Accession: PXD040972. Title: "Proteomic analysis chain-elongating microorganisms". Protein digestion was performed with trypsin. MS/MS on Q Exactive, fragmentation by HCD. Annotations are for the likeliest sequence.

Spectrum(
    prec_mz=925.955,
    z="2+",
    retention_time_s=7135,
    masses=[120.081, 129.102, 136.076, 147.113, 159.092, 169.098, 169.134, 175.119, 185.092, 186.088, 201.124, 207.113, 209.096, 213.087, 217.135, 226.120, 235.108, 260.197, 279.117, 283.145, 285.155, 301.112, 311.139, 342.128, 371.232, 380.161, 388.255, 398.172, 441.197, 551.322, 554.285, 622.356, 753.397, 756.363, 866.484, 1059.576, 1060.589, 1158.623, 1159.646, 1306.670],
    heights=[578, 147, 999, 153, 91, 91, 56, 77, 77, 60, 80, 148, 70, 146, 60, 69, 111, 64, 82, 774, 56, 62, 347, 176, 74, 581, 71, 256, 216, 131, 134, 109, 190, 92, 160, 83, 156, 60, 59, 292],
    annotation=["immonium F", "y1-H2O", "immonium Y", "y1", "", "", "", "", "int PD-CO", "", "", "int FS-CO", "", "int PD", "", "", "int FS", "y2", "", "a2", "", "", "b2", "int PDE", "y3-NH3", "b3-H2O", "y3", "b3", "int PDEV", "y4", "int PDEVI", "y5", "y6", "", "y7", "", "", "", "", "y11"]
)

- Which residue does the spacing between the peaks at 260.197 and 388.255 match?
  The gap equals 128.058 and corresponds to glutamine (Q), which has a residue mass of 128.059.

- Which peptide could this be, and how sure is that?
  1. YFSFPDEVIMAYQLK (very high)